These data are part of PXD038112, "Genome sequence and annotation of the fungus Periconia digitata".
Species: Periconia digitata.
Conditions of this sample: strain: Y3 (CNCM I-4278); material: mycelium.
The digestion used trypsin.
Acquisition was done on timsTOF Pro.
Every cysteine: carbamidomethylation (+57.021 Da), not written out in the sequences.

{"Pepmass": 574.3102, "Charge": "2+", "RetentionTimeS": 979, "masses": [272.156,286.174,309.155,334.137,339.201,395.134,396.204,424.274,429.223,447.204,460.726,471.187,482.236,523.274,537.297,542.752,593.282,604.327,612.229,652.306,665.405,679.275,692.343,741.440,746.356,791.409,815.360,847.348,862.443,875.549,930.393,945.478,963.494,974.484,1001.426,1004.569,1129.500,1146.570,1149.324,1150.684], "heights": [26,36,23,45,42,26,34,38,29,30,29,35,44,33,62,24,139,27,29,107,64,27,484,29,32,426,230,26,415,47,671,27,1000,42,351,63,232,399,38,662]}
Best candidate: AITAVVESTEK
Assignment confidence: confident, 99%
Chemical formula: C49H86N12O19
Precursor mass error: -6.4 ppm
Matched intensity: 43%
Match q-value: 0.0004
Protein match: NADPH--cytochrome P450 reductase (cprA, A0A9W4XST6)
Observed mass: 1146.606 Da
Stretches of unproven order: A1-I2, E7-K11
Marked peaks:
* 272.156 = internal-TAV
* 286.174 = b3
* 339.201 = b4-H2O
* 396.204 = y7(2+)
* 447.204 = y4-NH3
* 593.282 = y5
* 692.343 = y6
* 791.409 = y7
* 862.443 = y8
* 945.478 = y9-H2O
* 963.494 = y9